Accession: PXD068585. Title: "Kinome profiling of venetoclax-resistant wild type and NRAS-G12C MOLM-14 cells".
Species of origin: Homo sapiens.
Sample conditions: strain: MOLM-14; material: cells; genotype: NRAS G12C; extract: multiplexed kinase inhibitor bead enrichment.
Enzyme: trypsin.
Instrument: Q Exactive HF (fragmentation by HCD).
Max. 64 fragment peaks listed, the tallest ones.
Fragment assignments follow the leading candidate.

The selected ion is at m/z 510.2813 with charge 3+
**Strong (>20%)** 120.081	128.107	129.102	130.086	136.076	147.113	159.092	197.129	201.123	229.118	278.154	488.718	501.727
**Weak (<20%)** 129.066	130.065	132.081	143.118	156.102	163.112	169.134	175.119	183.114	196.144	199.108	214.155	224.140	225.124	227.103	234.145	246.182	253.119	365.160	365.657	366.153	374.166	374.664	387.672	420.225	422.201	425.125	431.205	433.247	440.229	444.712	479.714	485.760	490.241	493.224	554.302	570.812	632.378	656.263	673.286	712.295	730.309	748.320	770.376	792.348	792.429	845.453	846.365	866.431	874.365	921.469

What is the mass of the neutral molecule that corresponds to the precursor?
It is 1527.822 Da, since (m/z − 1.00728) × 3 gives that value.

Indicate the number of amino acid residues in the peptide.
Residue count: 13.

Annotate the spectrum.
y1 +K: 147.113
y2 +S: 234.145
y3 +W: 420.225
y5 +LV: 632.378
y8^2 +SNH: 485.760
y10^2 +GL: 570.812
y1-H2O: 129.102
y1-NH3: 130.086
b2-H2O: 224.140
b2-NH3: 225.124
b8-H2O^2: 440.229
a2: 214.155
imm(F): 120.081
imm(W): 159.092

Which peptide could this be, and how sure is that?
QIFGLSNHLVWSK [0.99]